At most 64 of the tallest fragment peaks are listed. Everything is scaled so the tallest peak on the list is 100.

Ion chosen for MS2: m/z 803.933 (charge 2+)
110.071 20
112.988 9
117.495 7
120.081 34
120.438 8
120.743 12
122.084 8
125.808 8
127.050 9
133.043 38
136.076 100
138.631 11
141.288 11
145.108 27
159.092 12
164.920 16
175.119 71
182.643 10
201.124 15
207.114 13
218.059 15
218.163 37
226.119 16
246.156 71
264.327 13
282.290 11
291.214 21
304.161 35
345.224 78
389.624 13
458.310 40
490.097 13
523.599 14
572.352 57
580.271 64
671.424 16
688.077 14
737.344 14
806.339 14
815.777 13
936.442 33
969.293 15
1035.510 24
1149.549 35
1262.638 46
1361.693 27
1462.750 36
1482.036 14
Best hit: (+144.10)-TVLNVLQDFEER
ID confidence: 99%
Alternatives: none in contention
Elemental formula: C68[13C]3H115N18[15N]O23 | Bonds covered: 8 of 11 | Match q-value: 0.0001 | Source protein: Maestro heat-like repeat-containing protein family member 2A (Mroh2a, D3Z750) | Organism: Mus musculus | Residues whose order the peaks leave open: L6-D8, F9-E10
Fragment matches:
120.081  Imm-F
145.108  whole tag
175.119  y1
218.163  a1
246.156  b1
304.161  y2
345.224  b2
458.310  b3
572.352  b4
580.271  y4
671.424  b5
806.339  y6-NH3
936.442  y7
1035.510  y8
1149.549  y9
1262.638  y10
1361.693  y11

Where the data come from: Origin (species): Mus musculus. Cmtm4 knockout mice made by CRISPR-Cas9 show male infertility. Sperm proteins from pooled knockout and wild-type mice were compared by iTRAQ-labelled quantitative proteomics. Proteolysis was carried out with trypsin. What were the spectra measured on? Q Exactive.